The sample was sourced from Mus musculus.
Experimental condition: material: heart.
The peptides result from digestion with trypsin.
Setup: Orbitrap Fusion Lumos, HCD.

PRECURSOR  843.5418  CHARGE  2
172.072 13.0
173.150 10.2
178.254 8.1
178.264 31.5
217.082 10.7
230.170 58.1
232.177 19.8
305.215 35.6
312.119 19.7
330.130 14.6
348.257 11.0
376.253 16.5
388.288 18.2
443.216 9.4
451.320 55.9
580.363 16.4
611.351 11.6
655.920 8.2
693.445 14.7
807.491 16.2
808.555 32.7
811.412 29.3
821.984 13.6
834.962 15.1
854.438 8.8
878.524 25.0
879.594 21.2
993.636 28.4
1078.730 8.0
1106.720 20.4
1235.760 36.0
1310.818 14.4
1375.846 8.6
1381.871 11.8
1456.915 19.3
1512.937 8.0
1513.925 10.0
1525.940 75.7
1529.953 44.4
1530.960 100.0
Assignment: (tmtpro)-AK(tmtpro)ANLEK(tmtpro) (confident)
Molecular formula: C57[13C]21H135N13[15N]6O20
Precursor mass error: +2.0 ppm
Share of listed intensity explained: 37%
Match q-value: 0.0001
Neutral mass: 1685.069 Da
Ion assignments: y_1 (451.32), y_2 (580.36), y_3 (693.45), y_4 (807.49), y_5 (878.52), y_6(2+) (655.92), b_1 (376.25), b_2 (808.56), b_3 (879.59), b_4 (993.64), b_5 (1106.72), b_6 (1235.76), a_1 (348.26), a_5 (1078.73), cleaved tag (305.22)